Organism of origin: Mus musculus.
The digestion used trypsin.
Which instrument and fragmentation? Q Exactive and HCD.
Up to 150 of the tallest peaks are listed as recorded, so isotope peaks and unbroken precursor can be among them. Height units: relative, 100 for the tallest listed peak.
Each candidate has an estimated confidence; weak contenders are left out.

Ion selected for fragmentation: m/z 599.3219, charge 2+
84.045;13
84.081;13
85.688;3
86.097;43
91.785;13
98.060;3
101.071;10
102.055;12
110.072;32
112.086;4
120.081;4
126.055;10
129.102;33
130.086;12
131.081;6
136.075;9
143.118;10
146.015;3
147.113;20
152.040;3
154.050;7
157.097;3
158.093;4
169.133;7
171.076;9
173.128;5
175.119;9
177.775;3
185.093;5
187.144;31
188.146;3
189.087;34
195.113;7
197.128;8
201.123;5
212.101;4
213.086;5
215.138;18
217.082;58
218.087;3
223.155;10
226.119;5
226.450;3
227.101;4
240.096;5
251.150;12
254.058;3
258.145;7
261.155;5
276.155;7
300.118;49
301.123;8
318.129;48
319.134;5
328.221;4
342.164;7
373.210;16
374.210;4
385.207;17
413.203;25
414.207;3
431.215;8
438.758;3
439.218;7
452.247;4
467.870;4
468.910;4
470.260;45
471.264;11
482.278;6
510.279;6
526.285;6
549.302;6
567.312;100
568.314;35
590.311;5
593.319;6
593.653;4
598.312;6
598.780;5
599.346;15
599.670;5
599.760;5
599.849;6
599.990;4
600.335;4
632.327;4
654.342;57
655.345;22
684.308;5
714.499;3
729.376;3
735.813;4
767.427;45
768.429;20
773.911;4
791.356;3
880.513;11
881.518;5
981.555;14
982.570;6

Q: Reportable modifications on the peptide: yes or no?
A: Negative.

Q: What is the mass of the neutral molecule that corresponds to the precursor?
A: Subtract 1.00728 from the m/z and multiply the result by 2: 1196.629 Da.

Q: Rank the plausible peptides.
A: SETILSPPPEK (0.99)

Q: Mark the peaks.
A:
84.05,E-H2O immonium
84.08,K-NH3 immonium
86.10,L/I immonium
102.06,E immonium
129.10,y1-H2O
130.09,y1-NH3
147.11,y1
157.10,SP-CO internal
173.13,LS-CO internal
185.09,SP internal
187.14,TI-CO internal
188.15,TI-CO internal M+1
189.09,a2
195.11,PP internal
197.13,TI-H2O internal
201.12,LS internal
215.14,TI internal
217.08,b2
218.09,b2 M+1
227.10,PE internal
258.15,y2-H2O
276.16,y2
300.12,b3-H2O
301.12,b3-H2O M+1
318.13,b3
319.13,b3 M+1
328.22,TIL internal
373.21,y3
413.20,b4-H2O
414.21,b4-H2O M+1
431.22,b4
452.25,y4-H2O
470.26,y4
471.26,y4 M+1
482.28,y9-H2O++
526.29,b5-H2O
549.30,y5-H2O
567.31,y5
568.31,y5 M+1
590.31,precursor-H2O++
654.34,y6
655.35,y6 M+1
767.43,y7
768.43,y7 M+1
880.51,y8
881.52,y8 M+1
981.56,y9

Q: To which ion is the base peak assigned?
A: m/z 567.312 corresponds to y5, i.e. the last 5 residues (PPPEK), charge 1+.

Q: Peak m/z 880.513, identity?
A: Peak at m/z 880.513, assigned y8: the last 8 residues (ILSPPPEK), charge 1+.